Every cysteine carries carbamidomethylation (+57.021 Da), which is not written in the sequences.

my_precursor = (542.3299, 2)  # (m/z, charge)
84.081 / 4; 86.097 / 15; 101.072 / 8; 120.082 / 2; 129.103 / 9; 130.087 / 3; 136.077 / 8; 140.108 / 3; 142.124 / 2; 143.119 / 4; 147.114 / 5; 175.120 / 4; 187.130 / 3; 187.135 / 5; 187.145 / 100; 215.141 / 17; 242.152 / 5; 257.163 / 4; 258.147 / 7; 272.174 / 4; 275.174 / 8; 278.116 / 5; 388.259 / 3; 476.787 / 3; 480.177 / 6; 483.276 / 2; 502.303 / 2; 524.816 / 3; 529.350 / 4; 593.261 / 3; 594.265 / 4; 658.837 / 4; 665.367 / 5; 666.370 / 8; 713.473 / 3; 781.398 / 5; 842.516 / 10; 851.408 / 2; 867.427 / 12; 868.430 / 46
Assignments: y1 +R = 175.120; y4 +AVK[Propionyl] = 529.350; y5 +K[Propionyl] = 713.473; y6 +E = 842.516; b2 +IQ = 242.152; y7-H2O(2+) = 476.787; Imm-L/I = 86.097; Imm-Q = 101.072
Proposed peptide: IQEK[Propionyl]AVK[Propionyl]R, 40%

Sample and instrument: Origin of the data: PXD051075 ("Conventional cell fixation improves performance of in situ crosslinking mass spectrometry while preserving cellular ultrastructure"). Species listed for the study: Escherichia coli and Homo sapiens. The study tests whether pre-fixing cells with 4% formaldehyde, optionally followed by Triton X-100 permeabilization, preserves cell structure and improves in situ protein labeling and crosslinking for crosslinking mass spectrometry. These runs are monovalent NHS-ester labeling experiments in A549 lung carcinoma cells, comparing live cells with formaldehyde-fixed and fixed plus permeabilized cells, to measure the percent of the proteome labeled. The digestion used trypsin. Measured on Orbitrap Eclipse (HCD).